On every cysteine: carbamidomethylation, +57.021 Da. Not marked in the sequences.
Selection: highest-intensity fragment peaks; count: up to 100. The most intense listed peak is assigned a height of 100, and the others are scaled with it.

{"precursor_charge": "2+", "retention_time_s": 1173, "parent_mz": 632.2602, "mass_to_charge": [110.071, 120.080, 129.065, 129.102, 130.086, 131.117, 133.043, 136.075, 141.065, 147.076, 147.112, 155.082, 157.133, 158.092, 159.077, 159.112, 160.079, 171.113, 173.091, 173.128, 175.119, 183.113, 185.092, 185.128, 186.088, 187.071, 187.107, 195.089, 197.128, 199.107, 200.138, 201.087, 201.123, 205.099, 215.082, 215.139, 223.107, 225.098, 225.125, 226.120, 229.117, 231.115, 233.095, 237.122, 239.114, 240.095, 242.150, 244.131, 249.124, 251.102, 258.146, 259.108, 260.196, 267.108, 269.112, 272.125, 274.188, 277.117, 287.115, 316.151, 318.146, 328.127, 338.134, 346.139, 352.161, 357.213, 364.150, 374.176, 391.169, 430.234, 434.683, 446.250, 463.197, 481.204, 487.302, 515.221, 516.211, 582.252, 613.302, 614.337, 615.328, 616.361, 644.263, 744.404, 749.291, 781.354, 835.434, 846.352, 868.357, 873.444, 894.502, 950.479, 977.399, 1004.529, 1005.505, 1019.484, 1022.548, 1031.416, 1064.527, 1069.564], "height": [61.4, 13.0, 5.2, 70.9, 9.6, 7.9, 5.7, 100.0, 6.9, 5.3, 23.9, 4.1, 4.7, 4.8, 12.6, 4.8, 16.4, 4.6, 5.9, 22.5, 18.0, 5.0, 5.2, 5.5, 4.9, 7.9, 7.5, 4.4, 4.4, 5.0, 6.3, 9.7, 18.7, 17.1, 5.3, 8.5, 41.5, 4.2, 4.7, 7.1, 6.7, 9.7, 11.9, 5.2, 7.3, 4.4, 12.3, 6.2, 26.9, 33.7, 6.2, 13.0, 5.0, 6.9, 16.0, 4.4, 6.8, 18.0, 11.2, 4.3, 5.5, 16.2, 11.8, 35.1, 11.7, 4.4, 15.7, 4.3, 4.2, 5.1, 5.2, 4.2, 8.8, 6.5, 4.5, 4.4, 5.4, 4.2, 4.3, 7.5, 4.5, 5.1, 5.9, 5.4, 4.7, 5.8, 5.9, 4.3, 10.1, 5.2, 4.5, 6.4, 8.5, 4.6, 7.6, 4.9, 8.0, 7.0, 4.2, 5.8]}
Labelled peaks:
287.115,y2 +HM
515.221,y4 +VE
644.263,y5 +E
391.169,y6(2+) +H
868.357,y7 +S
434.683,y7(2+)
1031.416,y8 +Y
516.211,y8(2+)
233.095,b2 +MT
749.291,b6
977.399,b8 +VE
215.082,b2-H2O
205.099,a2
110.071,immonium H
136.075,immonium Y
Peptide call: MTYSHEVEHM, probability 0.70
Neutral mass: 1262.506 Da

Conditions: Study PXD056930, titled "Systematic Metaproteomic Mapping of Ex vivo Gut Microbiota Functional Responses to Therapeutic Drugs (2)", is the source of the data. Recorded for this sample: organism: human gut metagenome; material: feces (ex vivo cultured gut microbiota). Digestion protease: trypsin. Instrument: Orbitrap Exploris 480 (fragmentation by HCD).